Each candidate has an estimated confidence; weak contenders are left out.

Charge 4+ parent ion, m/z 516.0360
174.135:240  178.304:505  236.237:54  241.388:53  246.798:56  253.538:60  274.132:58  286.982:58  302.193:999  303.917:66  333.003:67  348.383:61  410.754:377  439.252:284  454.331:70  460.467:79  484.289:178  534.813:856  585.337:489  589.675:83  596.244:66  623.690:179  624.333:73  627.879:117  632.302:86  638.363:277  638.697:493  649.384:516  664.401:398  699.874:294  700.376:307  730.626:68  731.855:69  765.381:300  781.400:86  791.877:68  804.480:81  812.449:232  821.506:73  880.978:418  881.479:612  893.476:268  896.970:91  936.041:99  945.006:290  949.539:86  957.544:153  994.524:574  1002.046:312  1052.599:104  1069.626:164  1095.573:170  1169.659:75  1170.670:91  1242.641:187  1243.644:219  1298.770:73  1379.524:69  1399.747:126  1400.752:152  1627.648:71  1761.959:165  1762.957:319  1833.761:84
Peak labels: 781.400 = y6 | 765.381 = z6 | 893.476 = z7 | 994.524 = z8 | 1095.573 = z9 | 1242.641 = z10 | 699.874 = z11(2+) | 812.449 = z13(2+) | 880.978 = z14(2+) | 945.006 = z15(2+) | 174.135 = c1 | 302.193 = c2 | 439.252 = c3 | 664.401 = c5 | 410.754 = c6(2+) | 484.289 = c7(2+) | 534.813 = c8(2+) | 1169.659 = c9 | 585.337 = c9(2+) | 649.384 = c10(2+) | 638.363 = c15(3+) | 1243.644 = z10+H | 1399.747 = z11+H | 1761.959 = z14+H | 638.697 = c15(3+) 13C | 700.376 = z11(2+) 13C | 881.479 = z14(2+) 13C | 1170.670 = c9 13C | 1400.752 = z11+H 13C | 1762.957 = z14+H 13C
Best candidate: RQHKPRFTTKRPNTFF (very strong)
Monoisotopic mass: 2060.1180 Da | Error: -1.5 ppm | Share of listed intensity explained: 74% | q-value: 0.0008 | Source protein: Large ribosomal subunit protein eL20 (RPL18A, Q02543) | Protein positions: 161-176 | Taxon: Homo sapiens | Neutral mass: 2060.115 Da | Residues the ladder does not order: K4-P5, R11-F15

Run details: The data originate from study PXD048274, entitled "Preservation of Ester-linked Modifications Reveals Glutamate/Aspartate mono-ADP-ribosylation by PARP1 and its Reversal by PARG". Sampled organism(s): Homo sapiens. Recorded for this sample: strain: U2OS; material: cells; genotype: HPF1 knockout; treatment: hydrogen peroxide; dose: 2 mM; time: 10 min; extract: nuclear soluble fraction, mono-ADP-ribose peptide enrichment. Protein cleavage by trypsin. Mass spectrometer: Orbitrap Fusion Lumos. Fragmentation method: ETD.